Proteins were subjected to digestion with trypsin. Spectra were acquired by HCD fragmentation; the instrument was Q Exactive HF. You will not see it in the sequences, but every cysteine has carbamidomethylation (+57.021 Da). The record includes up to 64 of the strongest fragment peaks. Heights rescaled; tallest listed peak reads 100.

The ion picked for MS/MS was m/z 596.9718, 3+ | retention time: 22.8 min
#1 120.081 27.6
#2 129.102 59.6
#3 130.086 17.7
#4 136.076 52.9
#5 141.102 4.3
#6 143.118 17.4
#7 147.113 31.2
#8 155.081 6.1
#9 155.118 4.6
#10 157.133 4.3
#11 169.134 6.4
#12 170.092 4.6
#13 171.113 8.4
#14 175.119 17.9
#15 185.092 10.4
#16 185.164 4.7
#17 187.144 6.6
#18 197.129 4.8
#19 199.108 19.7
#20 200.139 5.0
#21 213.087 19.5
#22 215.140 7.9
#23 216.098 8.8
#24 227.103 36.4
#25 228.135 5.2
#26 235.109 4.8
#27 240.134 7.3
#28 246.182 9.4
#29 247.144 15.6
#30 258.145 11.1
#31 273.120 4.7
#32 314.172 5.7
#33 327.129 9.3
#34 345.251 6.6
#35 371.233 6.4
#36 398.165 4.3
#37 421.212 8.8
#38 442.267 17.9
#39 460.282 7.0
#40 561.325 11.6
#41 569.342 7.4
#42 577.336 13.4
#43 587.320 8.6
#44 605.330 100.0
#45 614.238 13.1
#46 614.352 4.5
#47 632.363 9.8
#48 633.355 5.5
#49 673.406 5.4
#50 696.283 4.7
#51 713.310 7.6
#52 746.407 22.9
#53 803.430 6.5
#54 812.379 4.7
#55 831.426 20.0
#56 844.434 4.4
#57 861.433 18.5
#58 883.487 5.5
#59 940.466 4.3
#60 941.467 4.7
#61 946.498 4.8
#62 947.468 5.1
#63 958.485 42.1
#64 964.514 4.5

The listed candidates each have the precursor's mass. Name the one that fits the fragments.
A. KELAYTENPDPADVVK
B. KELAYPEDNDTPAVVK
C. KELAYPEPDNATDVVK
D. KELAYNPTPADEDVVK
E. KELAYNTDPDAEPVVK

The answer is C.

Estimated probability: 99%
Ion assignments: b5 at 605.330, y1-H2O at 129.102, immonium Y at 136.076, y9 at 958.485, int(PE) at 227.103, y1 at 147.113, y7 at 746.407, b7 at 831.426, int(PE-CO) at 199.108, int(PD) at 213.087, y8 at 861.433, b4 at 442.267, y1-NH3 at 130.086, a5 at 577.336, int(PDNATD) at 614.238, y5 at 561.325, b2 at 258.145, int(PD-CO) at 185.092, y6 at 632.363, y2 at 246.182, int(PDN) at 327.129, b5-H2O at 587.320, b2-H2O at 240.134, y4 at 460.282, y3 at 345.251, a7 at 803.430, b3 at 371.233, int(ELA) at 314.172, int(AY) at 235.109, y9-NH3 at 941.467, y6-H2O at 614.352, int(PDNA) at 398.165